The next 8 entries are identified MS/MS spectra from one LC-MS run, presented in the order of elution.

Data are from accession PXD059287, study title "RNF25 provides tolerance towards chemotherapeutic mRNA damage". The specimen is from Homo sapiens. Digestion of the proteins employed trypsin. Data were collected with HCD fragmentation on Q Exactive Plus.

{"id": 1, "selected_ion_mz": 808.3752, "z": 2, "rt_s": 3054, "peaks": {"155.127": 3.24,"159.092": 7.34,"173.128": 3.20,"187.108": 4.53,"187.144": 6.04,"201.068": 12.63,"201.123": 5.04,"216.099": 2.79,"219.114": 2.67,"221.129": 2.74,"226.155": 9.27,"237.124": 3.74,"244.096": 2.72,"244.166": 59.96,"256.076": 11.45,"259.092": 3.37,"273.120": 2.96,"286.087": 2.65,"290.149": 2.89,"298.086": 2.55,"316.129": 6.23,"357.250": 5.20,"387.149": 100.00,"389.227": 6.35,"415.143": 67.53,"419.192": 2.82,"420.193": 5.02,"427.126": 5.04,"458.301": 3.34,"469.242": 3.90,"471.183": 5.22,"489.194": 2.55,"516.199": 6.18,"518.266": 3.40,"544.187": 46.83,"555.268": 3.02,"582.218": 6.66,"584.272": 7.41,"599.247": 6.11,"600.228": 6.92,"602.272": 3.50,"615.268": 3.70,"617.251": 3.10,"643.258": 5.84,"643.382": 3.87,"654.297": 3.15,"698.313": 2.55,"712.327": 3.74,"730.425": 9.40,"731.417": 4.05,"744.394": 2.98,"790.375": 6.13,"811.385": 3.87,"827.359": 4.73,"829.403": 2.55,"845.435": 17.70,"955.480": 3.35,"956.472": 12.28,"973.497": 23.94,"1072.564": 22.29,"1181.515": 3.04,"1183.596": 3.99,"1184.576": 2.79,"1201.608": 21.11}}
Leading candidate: C[+125.0477]WEVQDSGQTIPK
Certainty: 0.90
Peaks accounted for: 159.09 imm W, 201.07 a(1), 226.16 y(2)-H2O, 244.17 y(2), 273.12 int SGQ, 316.13 int WE, 357.25 y(3), 387.15 a(2), 415.14 b(2), 458.30 y(4), 544.19 b(3), 643.26 b(4), 643.38 y(6), 845.44 y(8), 955.48 y(9)-H2O, 956.47 y(9)-NH3, 973.50 y(9), 1072.56 y(10), 1183.60 y(11)-H2O, 1184.58 y(11)-NH3, 1201.61 y(11)

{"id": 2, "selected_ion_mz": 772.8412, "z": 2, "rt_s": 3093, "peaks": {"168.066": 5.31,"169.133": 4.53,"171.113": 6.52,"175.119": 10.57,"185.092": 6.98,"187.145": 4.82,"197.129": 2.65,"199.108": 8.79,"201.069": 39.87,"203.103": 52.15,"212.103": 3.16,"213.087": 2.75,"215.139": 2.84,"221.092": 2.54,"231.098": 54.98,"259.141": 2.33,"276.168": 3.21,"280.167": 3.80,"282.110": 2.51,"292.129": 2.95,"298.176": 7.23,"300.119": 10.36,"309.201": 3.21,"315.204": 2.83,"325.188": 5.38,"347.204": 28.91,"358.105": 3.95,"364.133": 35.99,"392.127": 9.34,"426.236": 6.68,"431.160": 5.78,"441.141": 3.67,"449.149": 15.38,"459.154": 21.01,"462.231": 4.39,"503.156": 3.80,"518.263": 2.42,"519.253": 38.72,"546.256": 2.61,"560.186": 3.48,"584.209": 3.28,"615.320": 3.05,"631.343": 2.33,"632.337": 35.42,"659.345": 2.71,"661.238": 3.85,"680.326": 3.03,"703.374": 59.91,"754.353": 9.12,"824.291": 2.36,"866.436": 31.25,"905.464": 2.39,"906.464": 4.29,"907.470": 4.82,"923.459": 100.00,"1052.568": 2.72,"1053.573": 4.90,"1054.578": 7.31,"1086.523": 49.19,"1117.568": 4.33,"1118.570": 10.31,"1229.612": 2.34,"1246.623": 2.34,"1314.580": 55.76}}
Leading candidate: TEC[+125.0477]YGYALGDATR
Certainty: 0.90
Peaks accounted for: 171.11 int LG, 175.12 y(1), 203.10 a(2), 213.09 b(2)-H2O, 221.09 int YG, 231.10 b(2), 259.14 y(2)-NH3, 276.17 y(2), 292.13 int GYA, 347.20 y(3), 358.11 int EC[+125.0477], 364.13 int C[+125.0477]Y-CO, 392.13 int C[+125.0477]Y, 431.16 a(3), 441.14 b(3)-H2O, 449.15 int C[+125.0477]YG, 459.15 b(3), 462.23 y(4), 519.25 y(5), 632.34 y(6), 703.37 y(7), 824.29 b(6)-H2O, 866.44 y(8), 923.46 y(9), 1086.52 y(10), 1314.58 y(11)

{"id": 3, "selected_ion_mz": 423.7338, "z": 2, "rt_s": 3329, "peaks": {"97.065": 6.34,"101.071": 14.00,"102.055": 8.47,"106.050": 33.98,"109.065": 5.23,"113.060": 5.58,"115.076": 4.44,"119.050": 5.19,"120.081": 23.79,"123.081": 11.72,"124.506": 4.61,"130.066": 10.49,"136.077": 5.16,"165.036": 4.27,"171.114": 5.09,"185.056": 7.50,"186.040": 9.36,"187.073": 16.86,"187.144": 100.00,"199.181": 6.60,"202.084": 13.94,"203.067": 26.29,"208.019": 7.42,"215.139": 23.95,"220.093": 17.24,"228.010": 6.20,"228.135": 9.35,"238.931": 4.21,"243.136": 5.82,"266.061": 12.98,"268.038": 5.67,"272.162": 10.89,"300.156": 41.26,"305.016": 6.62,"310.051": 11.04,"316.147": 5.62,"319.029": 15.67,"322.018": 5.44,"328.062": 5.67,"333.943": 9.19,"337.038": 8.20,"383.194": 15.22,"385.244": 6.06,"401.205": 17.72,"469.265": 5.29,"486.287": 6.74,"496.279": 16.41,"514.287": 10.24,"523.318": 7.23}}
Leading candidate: TLGELLNS
Certainty: 0.99
Peaks accounted for: 102.06 imm E, 106.05 y(1), 171.11 int LG, 187.07 int GE, 187.14 a(2), 202.08 y(2)-H2O, 203.07 y(2)-NH3, 215.14 b(2), 220.09 y(2), 228.14 int LN, 243.14 int EL, 272.16 b(3), 300.16 int LGE, 316.15 y(3)-NH3, 383.19 b(4)-H2O, 401.21 b(4), 496.28 b(5)-H2O, 514.29 b(5)

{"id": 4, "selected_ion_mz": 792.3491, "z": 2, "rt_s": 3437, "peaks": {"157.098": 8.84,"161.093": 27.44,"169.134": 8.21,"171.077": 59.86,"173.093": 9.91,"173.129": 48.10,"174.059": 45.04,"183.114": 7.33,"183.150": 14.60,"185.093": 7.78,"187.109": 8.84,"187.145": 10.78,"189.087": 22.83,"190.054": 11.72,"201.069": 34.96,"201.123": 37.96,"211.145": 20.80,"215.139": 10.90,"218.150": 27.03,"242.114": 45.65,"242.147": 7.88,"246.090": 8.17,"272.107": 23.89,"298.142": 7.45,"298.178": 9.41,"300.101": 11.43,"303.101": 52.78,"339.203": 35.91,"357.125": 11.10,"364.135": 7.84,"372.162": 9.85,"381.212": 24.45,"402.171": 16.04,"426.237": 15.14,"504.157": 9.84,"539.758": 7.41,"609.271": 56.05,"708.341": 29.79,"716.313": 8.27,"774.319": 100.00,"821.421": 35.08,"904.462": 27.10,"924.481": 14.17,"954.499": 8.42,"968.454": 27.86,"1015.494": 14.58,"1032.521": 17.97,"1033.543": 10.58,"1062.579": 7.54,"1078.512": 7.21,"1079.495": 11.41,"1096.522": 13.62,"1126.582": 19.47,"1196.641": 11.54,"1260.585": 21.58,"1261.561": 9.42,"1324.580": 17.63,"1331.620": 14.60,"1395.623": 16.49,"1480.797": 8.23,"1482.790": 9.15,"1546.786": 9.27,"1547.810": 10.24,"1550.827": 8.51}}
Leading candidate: STAC[+125.0477]QM[+15.9949]LVC[+125.0477]YAK
Certainty: 0.90
Peaks accounted for: 161.09 a(2), 171.08 b(2)-H2O, 189.09 b(2), 201.12 y(2)-NH3, 218.15 y(2), 242.11 b(3)-H2O, 381.21 y(3), 504.16 int C[+125.0477]QM[+15.9949], 609.27 y(4), 708.34 y(5), 821.42 y(6), 904.46 y(7)-CH4SO, 968.45 y(7), 1032.52 y(8)-CH4SO, 1079.50 y(8)-NH3, 1096.52 y(8), 1260.59 y(9)-CH4SO, 1324.58 y(9), 1331.62 y(10)-CH4SO, 1395.62 y(10)

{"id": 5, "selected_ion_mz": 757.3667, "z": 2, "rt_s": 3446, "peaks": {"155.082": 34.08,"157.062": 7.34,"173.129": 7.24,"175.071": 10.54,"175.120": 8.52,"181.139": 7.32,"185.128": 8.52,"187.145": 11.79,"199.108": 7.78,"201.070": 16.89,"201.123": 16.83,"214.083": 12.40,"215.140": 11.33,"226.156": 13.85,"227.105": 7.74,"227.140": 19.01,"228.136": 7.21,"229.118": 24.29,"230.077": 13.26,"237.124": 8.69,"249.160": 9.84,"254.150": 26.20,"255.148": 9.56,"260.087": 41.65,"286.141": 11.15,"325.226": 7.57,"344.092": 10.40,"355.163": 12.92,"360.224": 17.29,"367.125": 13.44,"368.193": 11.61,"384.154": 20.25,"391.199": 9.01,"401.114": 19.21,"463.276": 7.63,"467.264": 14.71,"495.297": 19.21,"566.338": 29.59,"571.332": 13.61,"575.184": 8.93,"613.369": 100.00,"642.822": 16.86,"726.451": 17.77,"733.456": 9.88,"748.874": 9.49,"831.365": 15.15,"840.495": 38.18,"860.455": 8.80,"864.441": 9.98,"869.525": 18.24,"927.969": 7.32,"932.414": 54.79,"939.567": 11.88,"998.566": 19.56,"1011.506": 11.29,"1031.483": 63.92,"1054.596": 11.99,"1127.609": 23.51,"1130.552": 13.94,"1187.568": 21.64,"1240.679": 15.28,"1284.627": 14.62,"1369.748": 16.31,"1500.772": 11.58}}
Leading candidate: SSGC[+125.0477]DVNLPGVNVK
Certainty: 0.90
Peaks accounted for: 157.06 b(2)-H2O, 175.07 b(2), 214.08 b(3)-H2O, 254.15 int PGV, 360.22 y(3), 368.19 int PGVN, 401.11 int GC[+125.0477]D, 467.26 int PGVNV, 575.18 b(5), 613.37 y(6), 726.45 y(7), 840.50 y(8), 939.57 y(9), 1054.60 y(10)

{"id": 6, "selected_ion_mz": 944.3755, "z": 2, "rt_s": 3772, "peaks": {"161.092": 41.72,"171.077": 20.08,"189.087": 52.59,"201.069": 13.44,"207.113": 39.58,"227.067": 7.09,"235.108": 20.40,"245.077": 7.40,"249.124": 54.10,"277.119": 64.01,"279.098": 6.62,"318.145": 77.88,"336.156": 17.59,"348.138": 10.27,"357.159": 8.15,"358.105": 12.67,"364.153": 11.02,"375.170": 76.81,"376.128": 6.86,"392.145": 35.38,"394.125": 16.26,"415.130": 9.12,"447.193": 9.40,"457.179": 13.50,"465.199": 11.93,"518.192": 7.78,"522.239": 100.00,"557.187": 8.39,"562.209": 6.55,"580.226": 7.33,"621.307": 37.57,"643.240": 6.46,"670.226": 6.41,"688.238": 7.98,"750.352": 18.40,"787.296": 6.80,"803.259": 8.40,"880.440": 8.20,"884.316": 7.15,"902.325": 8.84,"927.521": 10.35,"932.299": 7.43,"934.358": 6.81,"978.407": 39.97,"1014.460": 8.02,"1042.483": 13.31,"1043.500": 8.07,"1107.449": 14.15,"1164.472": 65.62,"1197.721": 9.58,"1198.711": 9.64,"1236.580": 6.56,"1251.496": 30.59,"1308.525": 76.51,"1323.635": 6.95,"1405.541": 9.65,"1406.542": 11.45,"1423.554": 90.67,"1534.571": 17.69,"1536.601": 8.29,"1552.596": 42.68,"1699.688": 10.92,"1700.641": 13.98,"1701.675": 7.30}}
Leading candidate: TSFEDGSGEC[+125.0477]EVFC[+125.0477]K
Certainty: 0.90
Peaks accounted for: 161.09 a(2), 171.08 b(2)-H2O, 189.09 b(2), 207.11 int SF-CO, 227.07 int ED-H2O, 235.11 int SF, 245.08 int ED, 249.12 int FE-CO, 277.12 int FE, 318.15 b(3)-H2O, 336.16 b(3), 357.16 y(2)-H2O, 358.11 int EC[+125.0477], 364.15 int SFE, 375.17 y(2), 392.15 int FED, 415.13 int GEC[+125.0477], 447.19 b(4)-H2O, 457.18 int C[+125.0477]EV, 465.20 b(4), 522.24 y(3), 580.23 b(5), 621.31 y(4), 750.35 y(5), 978.41 y(6), 1107.45 y(7), 1164.47 y(8), 1251.50 y(9), 1308.53 y(10), 1405.54 y(11)-H2O, 1406.54 y(11)-H2O isotope, 1423.55 y(11), 1534.57 y(12)-H2O, 1552.60 y(12)

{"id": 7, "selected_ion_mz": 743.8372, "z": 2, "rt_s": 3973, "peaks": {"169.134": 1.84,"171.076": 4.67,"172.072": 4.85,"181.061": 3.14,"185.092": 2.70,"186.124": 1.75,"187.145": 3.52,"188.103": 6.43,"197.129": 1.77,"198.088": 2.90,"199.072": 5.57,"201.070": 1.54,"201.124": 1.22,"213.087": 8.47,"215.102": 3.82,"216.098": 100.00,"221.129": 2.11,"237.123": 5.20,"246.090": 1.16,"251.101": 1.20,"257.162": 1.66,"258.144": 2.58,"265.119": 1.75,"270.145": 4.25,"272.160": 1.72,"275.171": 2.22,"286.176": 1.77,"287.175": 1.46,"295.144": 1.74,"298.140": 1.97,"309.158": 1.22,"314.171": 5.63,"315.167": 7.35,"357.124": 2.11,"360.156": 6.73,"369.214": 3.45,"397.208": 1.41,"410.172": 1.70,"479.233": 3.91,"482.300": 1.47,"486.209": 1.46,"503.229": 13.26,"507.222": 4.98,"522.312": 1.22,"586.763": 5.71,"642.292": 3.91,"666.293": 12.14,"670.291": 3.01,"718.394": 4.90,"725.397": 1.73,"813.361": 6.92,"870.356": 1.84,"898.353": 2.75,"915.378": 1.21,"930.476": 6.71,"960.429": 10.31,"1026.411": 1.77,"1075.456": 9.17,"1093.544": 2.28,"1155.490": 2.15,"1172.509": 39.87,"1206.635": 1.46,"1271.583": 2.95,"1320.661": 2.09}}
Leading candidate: TNVPDFFYC[+125.0477]QK
Certainty: 0.90
Peaks accounted for: 169.13 int VP-CO, 185.09 int PD-CO, 188.10 a(2), 197.13 int VP, 198.09 b(2)-H2O, 199.07 b(2)-NH3, 213.09 int PD, 216.10 b(2), 257.16 y(2)-H2O, 258.14 y(2)-NH3, 275.17 y(2), 287.18 a(3), 295.14 int FF, 298.14 b(3)-NH3, 315.17 b(3), 357.12 int C[+125.0477]Q, 360.16 int PDF, 410.17 int DFF, 503.23 y(3), 507.22 int PDFF, 586.76 y(8)++, 666.29 y(4), 670.29 int PDFFY, 813.36 y(5), 960.43 y(6), 1075.46 y(7), 1155.49 y(8)-NH3, 1172.51 y(8), 1271.58 y(9)

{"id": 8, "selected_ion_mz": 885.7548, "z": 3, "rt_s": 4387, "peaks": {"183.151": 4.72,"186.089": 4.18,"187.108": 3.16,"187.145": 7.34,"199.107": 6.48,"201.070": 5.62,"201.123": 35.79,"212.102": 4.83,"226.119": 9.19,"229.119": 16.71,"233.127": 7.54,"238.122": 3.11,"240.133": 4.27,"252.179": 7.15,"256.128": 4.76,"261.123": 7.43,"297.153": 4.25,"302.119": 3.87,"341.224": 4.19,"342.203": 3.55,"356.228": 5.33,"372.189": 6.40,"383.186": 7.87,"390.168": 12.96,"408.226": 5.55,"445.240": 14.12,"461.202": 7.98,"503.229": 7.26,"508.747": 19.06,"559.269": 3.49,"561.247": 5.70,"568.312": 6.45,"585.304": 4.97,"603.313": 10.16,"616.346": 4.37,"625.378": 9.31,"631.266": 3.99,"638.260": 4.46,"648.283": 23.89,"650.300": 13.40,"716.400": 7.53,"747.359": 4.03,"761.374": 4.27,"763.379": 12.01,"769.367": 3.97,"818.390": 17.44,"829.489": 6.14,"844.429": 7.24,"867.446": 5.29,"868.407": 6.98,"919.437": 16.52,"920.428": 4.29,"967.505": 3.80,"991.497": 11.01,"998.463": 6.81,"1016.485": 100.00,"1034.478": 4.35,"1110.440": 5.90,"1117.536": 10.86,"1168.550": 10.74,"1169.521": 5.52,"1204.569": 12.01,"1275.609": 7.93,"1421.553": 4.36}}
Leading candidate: DILK[+114.0429]EMFPYEASTPTGISASC[+125.0477]R
Certainty: 0.90
Peaks accounted for: 199.11 int TP, 201.12 a(2), 229.12 b(2), 233.13 int PY-CO, 238.12 int PTG-H2O, 256.13 int PTG, 261.12 int PY, 342.20 b(3), 372.19 int K[+114.0429]E, 390.17 int PYE, 461.20 int PYEA, 503.23 int K[+114.0429]EM, 508.75 y(9)++, 559.27 y(10)++, 561.25 y(4), 648.28 y(5), 650.30 int K[+114.0429]EMF, 761.37 y(6), 818.39 y(7), 844.43 b(6), 919.44 y(8), 991.50 b(7), 998.46 y(9)-H2O, 1016.49 y(9), 1117.54 y(10), 1204.57 y(11), 1275.61 y(12)